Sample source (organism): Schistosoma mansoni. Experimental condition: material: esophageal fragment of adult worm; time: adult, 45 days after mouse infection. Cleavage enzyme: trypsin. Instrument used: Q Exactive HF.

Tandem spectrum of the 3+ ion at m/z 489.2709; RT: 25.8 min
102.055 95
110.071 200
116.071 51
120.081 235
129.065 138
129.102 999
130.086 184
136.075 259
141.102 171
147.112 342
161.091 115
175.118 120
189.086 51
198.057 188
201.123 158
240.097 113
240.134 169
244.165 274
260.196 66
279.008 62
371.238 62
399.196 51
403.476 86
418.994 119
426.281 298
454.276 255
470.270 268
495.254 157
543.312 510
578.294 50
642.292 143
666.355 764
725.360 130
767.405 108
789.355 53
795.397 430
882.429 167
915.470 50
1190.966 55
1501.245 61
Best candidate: RPSIPDEKPTTPK
Reliability: very strong, 99%
Elemental formula: C64H108N18O21
Monoisotopic mass: 1464.7936 Da
Explained intensity: 55%
Cleavages seen: 7 of 12
Measured neutral mass: 1464.791 Da
Fragment ions: 129.102 [y1-H2O] | 666.355 [b6] | 543.312 [y5] | 795.397 [b7] | 147.112 [y1] | 426.281 [a4] | 244.165 [y2] | 454.276 [b4] | 130.086 [y1-NH3] | 767.405 [a7] | 102.055 [immonium E] | 915.470 [y8]